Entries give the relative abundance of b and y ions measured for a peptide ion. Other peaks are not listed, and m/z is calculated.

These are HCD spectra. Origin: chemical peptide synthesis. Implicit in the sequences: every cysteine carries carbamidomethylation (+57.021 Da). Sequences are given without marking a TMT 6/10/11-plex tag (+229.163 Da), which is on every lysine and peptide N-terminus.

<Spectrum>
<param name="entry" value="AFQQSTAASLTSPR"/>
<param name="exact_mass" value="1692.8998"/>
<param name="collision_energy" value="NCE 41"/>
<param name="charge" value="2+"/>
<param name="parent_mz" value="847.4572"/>
<mz>1393.707 1246.639 1234.663 1121.579 1118.580 1034.547 990.521 963.510 903.489 892.473 802.442 791.425 731.405 704.393 660.367 576.334 573.336 460.251 448.276 359.204 301.207 272.172 175.119</mz>
<rel_int>0.120 0.100 0.010 0.130 0.130 0.160 0.200 0.190 0.110 0.200 0.130 0.200 0.100 0.330 0.100 0.520 0.070 0.120 0.560 0.170 1.000 0.380 0.250</rel_int>
<ann>"y13" "y12" "b10" "b9" "y11" "b8" "y10" "b7" "y9" "b6" "y8" "b5" "y7" "b4" "y6" "b3" "y5" "y4" "b2" "y3" "b1" "y2" "y1"</ann>
</Spectrum>

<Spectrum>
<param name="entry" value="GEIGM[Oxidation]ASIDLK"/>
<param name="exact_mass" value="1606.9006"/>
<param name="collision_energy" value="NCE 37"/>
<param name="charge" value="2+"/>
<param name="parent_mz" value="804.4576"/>
<mz>1232.639 1119.555 1079.597 1004.528 891.444 875.540 733.375 717.471 604.387 586.340 529.318 489.360 416.234 376.276 287.192</mz>
<rel_int>0.020 0.070 0.020 0.020 0.030 0.180 0.040 0.130 0.240 0.240 0.250 1.000 0.610 0.380 0.110</rel_int>
<ann>"b10" "b9" "y8" "b8" "b7" "y6" "b5" "y4" "y3" "b4" "b3" "y2" "b2" "y1" "b1"</ann>
</Spectrum>

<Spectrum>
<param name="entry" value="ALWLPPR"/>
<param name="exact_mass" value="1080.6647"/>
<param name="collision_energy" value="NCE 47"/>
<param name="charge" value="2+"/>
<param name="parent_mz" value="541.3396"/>
<mz>781.472 713.455 668.388 600.371 482.309 414.291 369.224 301.207 272.172 175.119</mz>
<rel_int>0.040 0.130 0.060 0.630 0.090 1.000 0.370 0.600 0.230 0.410</rel_int>
<ann>"y6" "b4" "y5" "b3" "y4" "b2" "y3" "b1" "y2" "y1"</ann>
</Spectrum>

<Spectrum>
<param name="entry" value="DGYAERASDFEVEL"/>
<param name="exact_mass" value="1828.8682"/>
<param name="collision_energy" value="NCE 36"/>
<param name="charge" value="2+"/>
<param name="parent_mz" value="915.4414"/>
<mz>1485.686 1470.670 1341.627 1265.601 1194.559 1065.521 921.463 849.894 785.373 765.362 735.839 671.317 636.319 597.783 565.282 540.270 496.754 402.219 360.213 345.197 261.145 132.102</mz>
<rel_int>0.110 0.060 0.020 0.020 0.070 0.050 0.020 0.190 0.210 0.130 0.600 0.110 0.130 1.000 0.130 0.040 0.020 0.080 0.020 0.350 0.030 0.050</rel_int>
<ann>"y13" "b11" "b10" "y11" "b9" "y9" "b6" "b13(2+)" "b12(2+)" "b5" "b11(2+)" "b10(2+)" "b4" "b9(2+)" "b3" "b8(2+)" "b7(2+)" "b2" "y3" "b1" "y2" "y1"</ann>
</Spectrum>

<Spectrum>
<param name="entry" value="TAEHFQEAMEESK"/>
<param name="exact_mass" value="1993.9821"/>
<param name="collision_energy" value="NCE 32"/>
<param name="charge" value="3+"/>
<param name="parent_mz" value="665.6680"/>
<mz>1327.640 1274.604 1180.572 1143.563 1072.526 1052.513 943.484 923.471 852.433 815.425 810.364 766.848 732.853 721.393 702.327 668.357 637.805 592.350 572.285 536.767 531.298 472.245 463.308 408.216 402.255 376.276 334.682 331.218</mz>
<rel_int>0.010 0.010 0.090 0.030 0.030 0.270 0.040 0.400 0.480 0.220 0.010 0.060 0.010 0.580 0.110 0.550 0.100 0.440 1.000 0.960 0.400 0.670 0.400 0.310 0.040 0.170 0.680 0.010</rel_int>
<ann>"y9" "b9" "y8" "b8" "b7" "y7" "b6" "y6" "y5" "b5" "b12(2+)" "b11(2+)" "y10(2+)" "y4" "b10(2+)" "b4" "b9(2+)" "y3" "b8(2+)" "b7(2+)" "b3" "b6(2+)" "y2" "b5(2+)" "b2" "y1" "b4(2+)" "b1"</ann>
</Spectrum>